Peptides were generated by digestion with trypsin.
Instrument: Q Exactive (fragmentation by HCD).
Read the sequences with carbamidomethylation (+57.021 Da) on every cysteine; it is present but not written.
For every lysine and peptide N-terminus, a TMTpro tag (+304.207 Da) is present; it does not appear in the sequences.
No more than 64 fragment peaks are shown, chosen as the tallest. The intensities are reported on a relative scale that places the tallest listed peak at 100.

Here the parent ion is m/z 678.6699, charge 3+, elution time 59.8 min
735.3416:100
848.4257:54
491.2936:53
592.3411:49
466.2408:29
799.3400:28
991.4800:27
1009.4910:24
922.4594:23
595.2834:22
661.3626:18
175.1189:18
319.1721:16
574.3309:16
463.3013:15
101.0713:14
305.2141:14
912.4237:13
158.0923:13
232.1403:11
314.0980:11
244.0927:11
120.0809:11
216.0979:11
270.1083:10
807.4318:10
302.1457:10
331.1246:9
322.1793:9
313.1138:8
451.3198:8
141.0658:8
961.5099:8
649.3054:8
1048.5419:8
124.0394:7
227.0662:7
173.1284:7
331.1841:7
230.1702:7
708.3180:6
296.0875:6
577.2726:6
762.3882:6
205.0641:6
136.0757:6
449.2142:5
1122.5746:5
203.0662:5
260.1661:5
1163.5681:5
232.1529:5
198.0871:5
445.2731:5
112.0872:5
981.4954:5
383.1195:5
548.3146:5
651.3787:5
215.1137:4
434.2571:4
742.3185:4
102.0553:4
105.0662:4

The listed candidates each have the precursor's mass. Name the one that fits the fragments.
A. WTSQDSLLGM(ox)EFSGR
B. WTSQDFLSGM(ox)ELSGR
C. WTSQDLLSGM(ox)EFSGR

Select A (WTSQDSLLGM(ox)EFSGR). Ion matches (b and y): 14 for A, 7 for B and 11 for C.

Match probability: 99%
Annotated peaks: Q immonium = 101.0713 | E immonium = 102.0553 | R-NH3 immonium = 112.0872 | F immonium = 120.0809 | y1-NH3 = 158.0923 | y1 = 175.1189 | SQ-H2O internal = 198.0871 | DS internal = 203.0662 | GM(ox) internal = 205.0641 | y2-NH3 = 215.1137 | SQ internal = 216.0979 | y2 = 232.1403 | QD internal = 244.0927 | y3-NH3 = 302.1457 | tag ion = 305.2141 | SQD-H2O internal = 313.1138 | y3 = 319.1721 | SQD internal = 331.1246 | y4-NH3 = 449.2142 | a1 = 463.3013 | y4 = 466.2408 | b1 = 491.2936 | b2-H2O = 574.3309 | y5-H2O = 577.2726 | b2 = 592.3411 | y5 = 595.2834 | a3 = 651.3787 | b3-H2O = 661.3626 | y7-CH4SO = 735.3416 | y6 = 742.3185 | y7 = 799.3400 | b4 = 807.4318 | y8-CH4SO = 848.4257 | y8 = 912.4237 | b5 = 922.4594 | y9-CH4SO = 961.5099 | a6 = 981.4954 | b6-H2O = 991.4800 | b6 = 1009.4910 | y10-CH4SO = 1048.5419 | b7 = 1122.5746 | y11-CH4SO = 1163.5681